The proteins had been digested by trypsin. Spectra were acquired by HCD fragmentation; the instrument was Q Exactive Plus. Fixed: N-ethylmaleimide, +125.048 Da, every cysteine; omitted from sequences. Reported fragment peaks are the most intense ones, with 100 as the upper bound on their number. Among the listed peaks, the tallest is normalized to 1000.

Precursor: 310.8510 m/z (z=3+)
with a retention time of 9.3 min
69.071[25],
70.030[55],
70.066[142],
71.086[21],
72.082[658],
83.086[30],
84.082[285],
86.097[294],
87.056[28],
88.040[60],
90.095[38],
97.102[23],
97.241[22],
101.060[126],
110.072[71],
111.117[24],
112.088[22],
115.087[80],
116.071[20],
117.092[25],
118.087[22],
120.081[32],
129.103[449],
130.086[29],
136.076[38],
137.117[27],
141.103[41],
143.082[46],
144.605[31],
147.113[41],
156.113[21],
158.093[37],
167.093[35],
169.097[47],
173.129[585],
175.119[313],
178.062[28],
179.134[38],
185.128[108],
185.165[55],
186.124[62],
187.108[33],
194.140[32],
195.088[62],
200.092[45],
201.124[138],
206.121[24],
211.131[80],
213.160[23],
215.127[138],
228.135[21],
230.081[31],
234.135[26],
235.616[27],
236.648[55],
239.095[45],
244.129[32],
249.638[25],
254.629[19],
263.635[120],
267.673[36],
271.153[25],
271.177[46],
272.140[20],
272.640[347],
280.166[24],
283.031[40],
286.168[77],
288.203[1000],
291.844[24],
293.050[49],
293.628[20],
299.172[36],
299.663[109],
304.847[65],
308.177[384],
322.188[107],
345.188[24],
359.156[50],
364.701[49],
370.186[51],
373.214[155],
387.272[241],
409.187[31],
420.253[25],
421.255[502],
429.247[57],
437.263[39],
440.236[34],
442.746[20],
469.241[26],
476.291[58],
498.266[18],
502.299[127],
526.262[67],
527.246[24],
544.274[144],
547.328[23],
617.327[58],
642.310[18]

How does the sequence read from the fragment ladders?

Precursor m/z 310.8510 at 3+ works out to 929.531 Da neutral mass.

Here is the y series, read from the C-terminus and starting from water plus a proton (19.018):
y1 175.119: +156.101 = R
y2 288.203: +113.084 = L/I
y3 387.272: +99.069 = V
y4 502.299: +115.027 = D
y5 617.327: +115.028 = D
Whole peptide (MH+) minus the last y ion: 313.21 = an unresolved gap

b ladder from the N-terminus, baseline proton = 1.007:
b2 186.124: +185.117 = a gap that could be G + K
b4 429.247: +243.123 = a gap that could be D + K, or R + S
b5 544.274: +115.027 = D
Step from the last b ion to MH+ less water: 368.25 = an unresolved gap

b 186.124 plus y 617.327 differs from the neutral mass plus two protons by 128.09 = K

Partial sequence: {185.117}KDDVLR. Any L could be I.

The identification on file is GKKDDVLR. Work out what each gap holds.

185.117 Da is GK, whose residues add up to 185.116.
Whole peptide: calculated 929.529 Da, measured 929.531.

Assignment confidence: 99%
Fragment assignments: y1 at 175.119 | y2 at 288.203 | y2++ at 144.605 | y3 at 387.272 | y3++ at 194.140 | y4 at 502.299 | y5 at 617.327 | y6++ at 373.214 | y7++ at 437.263 | y7+++ at 291.844 | b2 at 186.124 | b4 at 429.247 | b4++ at 215.127 | b5 at 544.274 | b5++ at 272.640 | y1-NH3 at 158.093 | y2-NH3 at 271.177 | y6-NH3++ at 364.701 | b2-NH3 at 169.097 | b4-H2O++ at 206.121 | b5-H2O at 526.262 | b5-NH3 at 527.246 | b5-H2O++ at 263.635 | p-H2O+++ at 304.847 | int. VL-CO at 185.165 | int. VL at 213.160 | int. KD at 244.129 | int. KDD at 359.156 | immonium V at 72.082 | immonium K-NH3 at 84.082 | immonium L/I at 86.097 | immonium D at 88.040 | immonium R-NH3 at 112.088